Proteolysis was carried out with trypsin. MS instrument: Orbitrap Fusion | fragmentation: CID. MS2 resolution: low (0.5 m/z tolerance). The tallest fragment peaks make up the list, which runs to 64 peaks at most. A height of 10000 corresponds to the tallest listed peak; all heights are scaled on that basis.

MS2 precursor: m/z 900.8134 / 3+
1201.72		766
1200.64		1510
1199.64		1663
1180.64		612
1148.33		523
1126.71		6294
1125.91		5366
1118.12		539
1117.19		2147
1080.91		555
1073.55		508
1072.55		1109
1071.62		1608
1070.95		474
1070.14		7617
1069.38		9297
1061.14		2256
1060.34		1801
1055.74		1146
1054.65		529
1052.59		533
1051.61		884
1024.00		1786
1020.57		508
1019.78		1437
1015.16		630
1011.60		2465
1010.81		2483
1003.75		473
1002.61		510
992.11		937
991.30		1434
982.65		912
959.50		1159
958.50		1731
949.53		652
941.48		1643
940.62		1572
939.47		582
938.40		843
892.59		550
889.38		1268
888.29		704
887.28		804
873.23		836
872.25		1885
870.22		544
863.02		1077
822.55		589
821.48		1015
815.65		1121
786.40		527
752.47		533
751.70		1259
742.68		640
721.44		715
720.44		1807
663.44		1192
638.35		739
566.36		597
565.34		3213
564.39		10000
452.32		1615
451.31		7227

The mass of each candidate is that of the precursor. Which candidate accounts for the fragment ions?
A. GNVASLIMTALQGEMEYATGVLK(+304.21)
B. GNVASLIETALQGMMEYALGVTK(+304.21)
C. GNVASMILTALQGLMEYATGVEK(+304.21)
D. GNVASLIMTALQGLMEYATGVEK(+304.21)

GNVASLIMTALQGEMEYATGVLK(+304.21), labeled A.

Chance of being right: 0.99
Interpreted peaks: {"451.31": "y1", "564.39": "y2", "663.44": "y3", "720.44": "y4", "821.48": "y5", "892.59": "y6", "1055.74": "y7", "751.70": "y11²⁺", "815.65": "y12²⁺", "872.25": "y13²⁺", "1024.00": "y16²⁺", "786.40": "b8", "958.50": "b10", "1071.62": "b11", "1199.64": "b12", "940.62": "b18²⁺", "991.30": "b19²⁺", "1019.78": "b20²⁺", "1069.38": "b21²⁺", "1125.91": "b22²⁺", "863.02": "y13-H2O²⁺", "638.35": "b7-NH3", "941.48": "b10-NH3", "452.32": "y1 iso1", "565.34": "y2 iso1", "721.44": "y4 iso1", "822.55": "y5 iso1", "959.50": "b10 iso1", "1072.55": "b11 iso1", "1200.64": "b12 iso1"}